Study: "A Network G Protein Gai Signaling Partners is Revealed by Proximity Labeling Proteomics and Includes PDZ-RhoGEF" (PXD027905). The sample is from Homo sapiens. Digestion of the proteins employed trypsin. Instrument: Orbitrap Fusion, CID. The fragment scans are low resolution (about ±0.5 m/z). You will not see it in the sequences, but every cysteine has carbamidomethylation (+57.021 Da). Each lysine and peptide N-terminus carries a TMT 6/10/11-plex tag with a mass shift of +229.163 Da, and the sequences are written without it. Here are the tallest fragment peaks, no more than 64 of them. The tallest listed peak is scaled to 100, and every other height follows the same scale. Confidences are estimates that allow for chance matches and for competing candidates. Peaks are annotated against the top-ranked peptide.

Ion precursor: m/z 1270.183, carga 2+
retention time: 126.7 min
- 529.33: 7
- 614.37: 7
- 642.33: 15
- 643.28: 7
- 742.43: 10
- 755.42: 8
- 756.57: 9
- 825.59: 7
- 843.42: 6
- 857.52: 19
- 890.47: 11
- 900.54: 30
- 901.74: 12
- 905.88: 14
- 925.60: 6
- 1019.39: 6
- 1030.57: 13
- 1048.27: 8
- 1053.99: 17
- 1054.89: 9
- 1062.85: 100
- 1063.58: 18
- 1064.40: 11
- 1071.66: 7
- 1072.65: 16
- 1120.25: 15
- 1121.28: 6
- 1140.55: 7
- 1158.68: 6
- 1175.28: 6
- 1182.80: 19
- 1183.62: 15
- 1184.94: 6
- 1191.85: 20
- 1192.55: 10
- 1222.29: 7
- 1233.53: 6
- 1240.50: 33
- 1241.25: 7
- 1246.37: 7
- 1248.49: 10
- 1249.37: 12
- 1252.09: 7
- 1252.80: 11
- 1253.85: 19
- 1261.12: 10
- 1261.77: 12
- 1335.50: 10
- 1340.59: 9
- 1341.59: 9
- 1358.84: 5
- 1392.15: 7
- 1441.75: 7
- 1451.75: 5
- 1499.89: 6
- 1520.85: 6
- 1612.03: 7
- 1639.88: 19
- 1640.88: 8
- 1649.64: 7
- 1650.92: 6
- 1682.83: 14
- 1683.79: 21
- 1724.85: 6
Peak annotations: 614.37 -> a4, 642.33 -> b4, 643.28 -> b4 13C, 755.42 -> b5, 756.57 -> y6, 843.42 -> y7, 900.54 -> y8, 901.74 -> y8 13C, 925.60 -> b7-H2O, 1062.85 -> y19^2, 1071.66 -> b8, 1120.25 -> y20^2, 1158.68 -> y10, 1261.12 -> p-H2O^2, 1451.75 -> y13-NH3, 1612.03 -> a13, 1639.88 -> b13, 1640.88 -> b13 13C
Candidate peptides:
1) ADLLLSTQPGREEGSPLELER | secure, 99%
Mods: only the fixed ones
Formula: C106[13C]4H184N29[15N]O38
Theoretical neutral mass: 2538.3492 Da
Share of listed intensity explained: 36%
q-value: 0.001
Source protein: Amino acid transporter heavy chain SLC3A2 (SLC3A2, P08195)
Protein positions: 593-613
Observed mass: 2538.351 Da